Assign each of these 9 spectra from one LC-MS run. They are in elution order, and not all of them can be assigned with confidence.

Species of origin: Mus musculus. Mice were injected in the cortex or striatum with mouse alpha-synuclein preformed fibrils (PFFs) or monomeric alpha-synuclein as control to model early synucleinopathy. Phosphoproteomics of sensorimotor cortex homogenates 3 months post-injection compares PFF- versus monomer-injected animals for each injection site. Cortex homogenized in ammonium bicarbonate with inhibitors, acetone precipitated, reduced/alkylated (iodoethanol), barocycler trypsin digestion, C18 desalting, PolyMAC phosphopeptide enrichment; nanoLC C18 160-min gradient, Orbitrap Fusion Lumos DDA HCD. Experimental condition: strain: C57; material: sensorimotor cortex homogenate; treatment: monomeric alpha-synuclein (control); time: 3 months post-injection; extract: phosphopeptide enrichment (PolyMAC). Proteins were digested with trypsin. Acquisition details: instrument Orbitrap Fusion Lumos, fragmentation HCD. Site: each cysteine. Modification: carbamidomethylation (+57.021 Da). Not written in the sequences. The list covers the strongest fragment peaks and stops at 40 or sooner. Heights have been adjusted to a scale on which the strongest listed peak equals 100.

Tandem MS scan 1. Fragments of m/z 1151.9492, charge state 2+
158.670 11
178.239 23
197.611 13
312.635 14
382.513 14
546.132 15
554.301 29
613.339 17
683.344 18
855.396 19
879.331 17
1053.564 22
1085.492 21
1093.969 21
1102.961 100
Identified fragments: 554.301 y5, 683.344 y6 +E, 855.396 y8 +GD, 879.331 b7-H3PO4, 1102.961 parent-H3PO4^2
Top hit: MREDYDS[Phospho]VEQDGDEPGPQR
Posterior probability: 0.55
Not ruled out: MREDY[Phospho]DSVEQDGDEPGPQR 0.05
Positional isomers that this scan does not fully resolve.
Neutral mass: 2301.884 Da

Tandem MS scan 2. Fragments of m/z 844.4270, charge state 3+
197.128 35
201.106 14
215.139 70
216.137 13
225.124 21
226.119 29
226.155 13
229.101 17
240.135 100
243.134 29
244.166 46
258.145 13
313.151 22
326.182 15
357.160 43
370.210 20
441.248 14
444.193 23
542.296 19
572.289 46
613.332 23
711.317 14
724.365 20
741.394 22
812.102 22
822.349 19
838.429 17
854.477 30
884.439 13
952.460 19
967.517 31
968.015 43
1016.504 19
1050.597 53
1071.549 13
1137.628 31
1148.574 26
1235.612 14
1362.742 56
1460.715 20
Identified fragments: 244.166 y2 +PK, 711.317 y7, 952.460 y9 +IQ, 1148.574 y11 +PV, 1235.612 y12 +S, 1460.715 y14 +PQ, 838.429 y16^2 +SK, 1016.504 y19^2 +PMQ, 243.134 b2 +EL, 1071.549 b9, 226.155 y2-H2O, 370.210 y4-H3PO4, 441.248 y5-H3PO4, 542.296 y6-H3PO4, 613.332 y7-H3PO4, 741.394 y8-H3PO4, 822.349 y8-NH3, 854.477 y9-H3PO4, 1050.597 y11-H3PO4, 1137.628 y12-H3PO4, 1362.742 y14-H3PO4, 967.517 y19-H3PO4^2, 225.124 b2-H2O, 215.139 a2, 197.128 internal PV, 201.106 internal PM-CO, 216.137 internal SK, 226.119 internal PQ, 229.101 internal PM, 240.135 internal EK-H2O, 258.145 internal EK, 313.151 internal PQS, 357.160 internal PMQ, 444.193 internal PMQS, 572.289 internal PMQSK, 968.015 y19-H3PO4^2+i
Top hit: ELEKPMQSKPQSPVIQATAGS[Phospho]PK
Posterior probability: 0.99
Not ruled out: none
Chemical formula: C106H180N29O38PS
Matched intensity: 94%
Neutral mass: 2530.259 Da

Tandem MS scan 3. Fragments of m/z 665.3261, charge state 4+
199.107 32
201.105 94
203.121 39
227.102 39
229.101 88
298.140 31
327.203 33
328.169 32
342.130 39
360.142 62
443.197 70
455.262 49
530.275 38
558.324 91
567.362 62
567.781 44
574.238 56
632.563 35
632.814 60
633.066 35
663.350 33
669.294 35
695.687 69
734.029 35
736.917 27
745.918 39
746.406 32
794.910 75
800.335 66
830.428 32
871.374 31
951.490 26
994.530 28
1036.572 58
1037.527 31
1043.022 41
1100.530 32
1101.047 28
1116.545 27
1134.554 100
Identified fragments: 558.324 y5, 1134.554 y10, 567.781 y10^2, 794.910 y14^2, 530.275 y14^3, 830.428 y15^2 +A, 1043.022 y19^2, 695.687 y19^3, 1100.530 y20^2 +D, 734.029 y20^3, 632.563 y23^4 +PMV, 229.101 b2 +MP, 360.142 b3 +M, 574.238 b5 +VD, 800.335 b7 +PE, 871.374 b8 +A, 1036.572 y10-H3PO4, 1116.545 y10-H2O, 745.918 y14-H3PO4^2, 342.130 b3-H2O, 201.105 a2, 199.107 internal PT, 227.102 internal PE, 298.140 internal PEA, 327.203 internal PTK, 328.169 internal PMV, 443.197 internal PMVD, 455.262 internal PTKQ, 669.294 internal PMVDPE, 632.814 y23^4+i, 633.066 y23^4+2i
Top hit: MPMVDPEAQAPTKQPPKSS[Phospho]PNTVK
Posterior probability: 0.75
Not ruled out: MPMVDPEAQAPTKQPPKS[Phospho]SPNTVK 0.15
Positional isomers that this scan does not fully resolve.
Neutral mass: 2657.275 Da

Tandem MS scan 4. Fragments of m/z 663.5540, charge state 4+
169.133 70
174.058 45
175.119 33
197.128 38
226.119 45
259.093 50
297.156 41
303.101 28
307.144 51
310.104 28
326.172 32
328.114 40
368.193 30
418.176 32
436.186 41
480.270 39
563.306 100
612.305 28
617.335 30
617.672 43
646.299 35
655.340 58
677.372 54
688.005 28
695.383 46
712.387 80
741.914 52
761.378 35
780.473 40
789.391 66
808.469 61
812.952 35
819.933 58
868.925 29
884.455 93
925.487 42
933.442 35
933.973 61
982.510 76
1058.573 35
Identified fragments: 175.119 y1 +R, 480.270 y8^2, 612.305 y10^2 +PS[Phospho], 761.378 y13^2 +GQL, 868.925 y15^2 +SQ, 933.442 y16^2 +E, 688.005 y18^3 +PV, 174.058 b1 +[Acetyl]-M, 303.101 b2 +E, 563.306 y10-H3PO4^2, 712.387 y13-H3PO4^2, 819.933 y15-H3PO4^2, 884.455 y16-H3PO4^2, 982.510 y18-H3PO4^2, 169.133 internal PV-CO, 197.128 internal PV, 259.093 internal EE, 326.172 internal PVE
Top hit: [Acetyl]-MEESAPVESQGQLPS[Phospho]PHHGSLRR
Posterior probability: 0.90
Not ruled out: none
Chemical formula: C107H172N35O40PS
Matched intensity: 48%
Neutral mass: 2650.187 Da

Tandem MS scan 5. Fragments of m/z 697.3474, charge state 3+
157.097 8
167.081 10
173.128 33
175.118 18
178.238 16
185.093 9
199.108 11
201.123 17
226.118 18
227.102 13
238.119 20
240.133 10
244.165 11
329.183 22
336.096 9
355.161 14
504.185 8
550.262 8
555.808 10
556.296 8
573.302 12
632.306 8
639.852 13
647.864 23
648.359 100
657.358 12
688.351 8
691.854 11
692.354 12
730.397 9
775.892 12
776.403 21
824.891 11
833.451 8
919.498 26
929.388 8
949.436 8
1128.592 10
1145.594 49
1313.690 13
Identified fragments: 919.498 y8, 1145.594 y10 +PE, 573.302 y10^2, 1313.690 y12 +PA, 824.891 y15^2 +PAS[Phospho], 201.123 b2 +SL, 329.183 b3 +Q, 691.854 y13-H3PO4^2, 775.892 y15-H3PO4^2, 173.128 a2, 336.096 internal PAS[Phospho], 504.185 internal PAS[Phospho]PA, 692.354 y13-H3PO4^2+i
Top hit: SLQLPAS[Phospho]PAPEPSTRPAYK
Posterior probability: 0.90
Not ruled out: none
Chemical formula: C90H145N24O31P
Matched intensity: 37%
Neutral mass: 2089.020 Da

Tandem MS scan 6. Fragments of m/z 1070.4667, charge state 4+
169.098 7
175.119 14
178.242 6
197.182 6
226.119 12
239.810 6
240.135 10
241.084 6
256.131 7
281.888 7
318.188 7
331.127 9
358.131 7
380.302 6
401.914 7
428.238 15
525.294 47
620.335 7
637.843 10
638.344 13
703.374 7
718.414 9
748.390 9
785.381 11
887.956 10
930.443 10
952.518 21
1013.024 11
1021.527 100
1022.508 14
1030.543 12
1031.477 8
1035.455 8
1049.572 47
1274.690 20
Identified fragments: 175.119 y1 +R, 718.414 y6, 428.238 y7^2 +H, 952.518 y8 +P, 1049.572 y9 +P, 525.294 y9^2, 1274.690 y11 +PQ, 637.843 y11^2, 703.374 y12^2 +M, 331.127 b4, 785.381 b9, 169.098 internal PA, 226.119 internal PQ, 256.131 internal PAS, 638.344 y11^2+i
Top hit: GSGEKPASAPVDDTES[Phospho]LHS[Phospho]QGEEEFEMPQPPHGHVLHR
Posterior probability: 0.25
Not ruled out: GSGEKPASAPVDDT[Phospho]ESLHS[Phospho]QGEEEFEMPQPPHGHVLHR 0.10; GSGEKPASAPVDDT[Phospho]ES[Phospho]LHSQGEEEFEMPQPPHGHVLHR 0.10
Positional isomers that this scan does not fully resolve.
Neutral mass: 4277.838 Da

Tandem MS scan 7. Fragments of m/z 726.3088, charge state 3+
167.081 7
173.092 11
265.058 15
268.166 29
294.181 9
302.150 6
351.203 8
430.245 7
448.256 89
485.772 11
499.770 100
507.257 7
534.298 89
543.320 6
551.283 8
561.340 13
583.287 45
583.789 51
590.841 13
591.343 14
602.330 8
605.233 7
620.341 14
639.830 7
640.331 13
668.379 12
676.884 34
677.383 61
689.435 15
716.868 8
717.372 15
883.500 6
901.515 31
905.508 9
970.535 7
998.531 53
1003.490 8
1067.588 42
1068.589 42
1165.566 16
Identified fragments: 883.500 y9, 970.535 y10 +S, 485.772 y10^2, 640.331 y13^2 +PPD, 717.372 y15^2 +PG, 583.287 y12-NH3^2, 583.789 y12-NH3^2+i
Top hit: M[Oxidation]DPCGS[Phospho]PGPPDSGIPPSSGLR
Posterior probability: 0.45
Not ruled out: M[Oxidation]DPCGS[Phospho]PGPDPSGIPPSSGLR 0.15
The peaks leave doubt about the order of one residue pair.
Neutral mass: 2175.905 Da

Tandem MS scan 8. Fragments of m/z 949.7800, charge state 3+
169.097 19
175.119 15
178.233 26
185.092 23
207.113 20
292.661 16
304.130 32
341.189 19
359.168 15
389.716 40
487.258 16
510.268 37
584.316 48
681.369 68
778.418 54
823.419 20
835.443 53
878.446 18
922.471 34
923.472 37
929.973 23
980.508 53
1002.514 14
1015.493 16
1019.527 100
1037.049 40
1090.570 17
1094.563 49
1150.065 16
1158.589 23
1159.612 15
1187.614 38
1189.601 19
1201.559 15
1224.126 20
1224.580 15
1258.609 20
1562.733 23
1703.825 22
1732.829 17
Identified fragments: 175.119 y1 +R, 487.258 y5, 584.316 y6 +P, 292.661 y6^2, 681.369 y7 +P, 341.189 y7^2, 778.418 y8 +P, 389.716 y8^2, 835.443 y9 +G, 922.471 y10 +S, 1019.527 y11 +P, 510.268 y11^2, 1090.570 y12 +A, 1187.614 y13 +P, 1002.514 y11-NH3, 1258.609 y26-NH3^2, 304.130 b3-H3PO4, 1562.733 b15-H3PO4, 169.097 internal AP, 185.092 internal PS, 923.472 y10+i
Top hit: S[Phospho]FSMQDLTTIRGDGAPAPSGPPPPGTGR
Posterior probability: 0.30
Not ruled out: SFS[Phospho]MQDLTTIRGDGAPAPSGPPPPGTGR 0.25; SFSMQDLT[Phospho]TIRGDGAPAPSGPPPPGTGR 0.20; SFSMQDLTT[Phospho]IRGDGAPAPSGPPPPGTGR 0.10
Positional isomers that this scan does not fully resolve.
Neutral mass: 2846.318 Da

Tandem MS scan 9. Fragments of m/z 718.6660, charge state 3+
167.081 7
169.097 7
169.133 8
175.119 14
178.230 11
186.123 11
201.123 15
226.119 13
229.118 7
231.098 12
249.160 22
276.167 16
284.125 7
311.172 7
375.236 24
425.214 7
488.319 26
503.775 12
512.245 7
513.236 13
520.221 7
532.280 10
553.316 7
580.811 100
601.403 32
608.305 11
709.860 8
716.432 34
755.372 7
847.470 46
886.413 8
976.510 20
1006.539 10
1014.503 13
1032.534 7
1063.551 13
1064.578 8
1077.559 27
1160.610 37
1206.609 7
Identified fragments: 175.119 y1 +R, 276.167 y2 +T, 375.236 y3 +V, 488.319 y4 +L, 601.403 y5 +L, 716.432 y6 +D, 847.470 y7 +M, 976.510 y8 +E, 1077.559 y9 +T, 1206.609 y10 +E, 311.172 b3-H2O, 425.214 b4-H2O, 512.245 b5-H2O, 513.236 b5-NH3, 201.123 internal SL, 229.118 internal DL, 231.098 internal ET, 284.125 internal PGE
Top hit: QSLNSPS[Phospho]PGETEMDLLVTR
Posterior probability: 0.85
Not ruled out: QSLNS[Phospho]PSPGETEMDLLVTR 0.05
Positional isomers that this scan does not fully resolve.
Chemical formula: C86H145N24O36PS
Matched intensity: 49%
Neutral mass: 2152.976 Da